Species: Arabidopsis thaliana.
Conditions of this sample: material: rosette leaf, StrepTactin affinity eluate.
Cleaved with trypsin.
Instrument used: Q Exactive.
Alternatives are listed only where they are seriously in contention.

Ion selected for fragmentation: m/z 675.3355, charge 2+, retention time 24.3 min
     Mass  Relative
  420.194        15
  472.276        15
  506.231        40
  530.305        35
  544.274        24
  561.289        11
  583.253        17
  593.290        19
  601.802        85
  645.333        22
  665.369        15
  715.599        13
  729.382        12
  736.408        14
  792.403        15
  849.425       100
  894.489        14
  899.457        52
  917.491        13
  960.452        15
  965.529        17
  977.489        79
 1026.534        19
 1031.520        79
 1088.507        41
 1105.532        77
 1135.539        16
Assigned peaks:
- y5, 530.305
- y6 +D, 645.333
- y7 +F, 792.403
- y8 +G, 849.425
- y9 +Q, 977.489
- y11(2+) +PQ, 601.802
- y9-NH3, 960.452
- y10-NH3, 1088.507
- y10-H2O(2+), 544.274
- y11-NH3(2+), 593.290
Call: FPQQGFDAGVQR
Match probability: 0.99
Runners-up: none found
Modifications: none | Chemical formula: C60H88N18O18 | Theoretical neutral mass: 1348.6524 Da | Error: +3.0 ppm | Matched intensity: 50% | Bond coverage: 6 of 11